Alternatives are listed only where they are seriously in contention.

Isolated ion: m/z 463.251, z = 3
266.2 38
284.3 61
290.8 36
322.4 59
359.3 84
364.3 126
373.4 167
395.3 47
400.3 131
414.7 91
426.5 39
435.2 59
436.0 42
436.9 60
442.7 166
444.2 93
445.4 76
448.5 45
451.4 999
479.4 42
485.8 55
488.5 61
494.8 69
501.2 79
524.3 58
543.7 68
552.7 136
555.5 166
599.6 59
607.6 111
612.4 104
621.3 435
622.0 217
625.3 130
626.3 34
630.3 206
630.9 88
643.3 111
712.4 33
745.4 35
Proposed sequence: RKDTPFTEEHK (confident, 99%)
Modified residues: none
Chemical formula: C60H94N18O20
Calculated mass: 1386.6892 Da
Explained intensity: 43%
Cleavages seen: 6 of 10
Precursor neutral mass: 1386.731 Da
Order not fixed by the main ion series: R1-D3, P5-F6, T7-E8
Fragment ions:
266.2 38 y2-H2O
284.3 61 y2
290.8 36 ?
322.4 59 y5(2+)
359.3 84 ?
364.3 126 b6-H2O(2+)
373.4 167 b6(2+)
395.3 47 ?
400.3 131 b3
414.7 91 b10(3+) or b7-H2O(2+)
426.5 39 ?
435.2 59 ?
436.0 42 ?
436.9 60 ?
442.7 166 ?
444.2 93 y7(2+)
445.4 76 ?
448.5 45 ?
451.4 999 ?
479.4 42 ?
485.8 55 ?
488.5 61 b8(2+)
494.8 69 y8(2+)
501.2 79 b4
524.3 58 y4-H2O
543.7 68 ?
552.7 136 b9(2+) or y9(2+)
555.5 166 ?
599.6 59 ?
607.6 111 ?
612.4 104 b10-H2O(2+)
621.3 435 b10(2+)
622.0 217 ?
625.3 130 y5-H2O
626.3 34 y5-H2O iso1
630.3 206 ?
630.9 88 ?
643.3 111 y5
712.4 33 ?
745.4 35 b6

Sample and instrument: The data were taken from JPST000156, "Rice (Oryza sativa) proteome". Species of origin: Oryza sativa. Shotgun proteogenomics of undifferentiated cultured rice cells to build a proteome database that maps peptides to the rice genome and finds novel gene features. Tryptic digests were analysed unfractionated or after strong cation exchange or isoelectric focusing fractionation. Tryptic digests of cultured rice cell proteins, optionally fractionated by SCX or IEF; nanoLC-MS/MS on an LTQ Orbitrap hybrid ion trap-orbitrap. Digestion of the proteins employed trypsin. Instrument of acquisition: LTQ Orbitrap. Fragment tolerance: 0.5 m/z.